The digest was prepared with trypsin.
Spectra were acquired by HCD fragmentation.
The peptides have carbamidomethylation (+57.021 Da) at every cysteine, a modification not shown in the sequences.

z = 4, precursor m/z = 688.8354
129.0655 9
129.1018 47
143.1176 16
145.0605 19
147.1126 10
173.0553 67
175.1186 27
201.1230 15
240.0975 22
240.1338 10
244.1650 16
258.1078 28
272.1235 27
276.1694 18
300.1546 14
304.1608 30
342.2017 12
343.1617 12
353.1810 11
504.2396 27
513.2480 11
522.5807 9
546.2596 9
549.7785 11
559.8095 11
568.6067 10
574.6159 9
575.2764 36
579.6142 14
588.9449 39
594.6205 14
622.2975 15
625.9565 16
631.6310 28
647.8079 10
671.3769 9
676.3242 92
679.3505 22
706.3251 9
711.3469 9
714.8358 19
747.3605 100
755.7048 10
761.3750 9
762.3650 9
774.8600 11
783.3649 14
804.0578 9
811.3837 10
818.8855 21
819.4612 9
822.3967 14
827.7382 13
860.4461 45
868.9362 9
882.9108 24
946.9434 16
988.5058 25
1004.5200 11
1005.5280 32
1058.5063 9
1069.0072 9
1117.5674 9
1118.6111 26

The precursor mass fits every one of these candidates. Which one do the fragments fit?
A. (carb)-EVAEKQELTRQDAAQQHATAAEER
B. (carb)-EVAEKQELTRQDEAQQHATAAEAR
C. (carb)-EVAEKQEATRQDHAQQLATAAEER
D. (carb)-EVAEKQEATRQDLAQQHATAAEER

(C)

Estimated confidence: 0.99
Ion assignments: 145.0605 is a1; 173.0553 is b1; 175.1186 is y1; 240.0975 is internal QE-H2O; 258.1078 is internal QE; 272.1235 is b2; 300.1546 is internal VAE; 304.1608 is y2; 343.1617 is b3; 504.2396 is y4; 522.5807 is b13(3+); 546.2596 is b14(3+); 549.7785 is y10-H2O(2+); 575.2764 is y5; 588.9449 is b15(3+); 631.6310 is b16(3+); 676.3242 is y6; 706.3251 is b12-NH3(2+); 711.3469 is y13-H2O(2+); 714.8358 is b12(2+); 747.3605 is y7; 774.8600 is b13-NH3(2+); 783.3649 is b13(2+); 804.0578 is y21(3+); 818.8855 is b14(2+); 827.7382 is y22(3+); 860.4461 is y8; 882.9108 is b15(2+); 946.9434 is b16(2+); 988.5058 is y9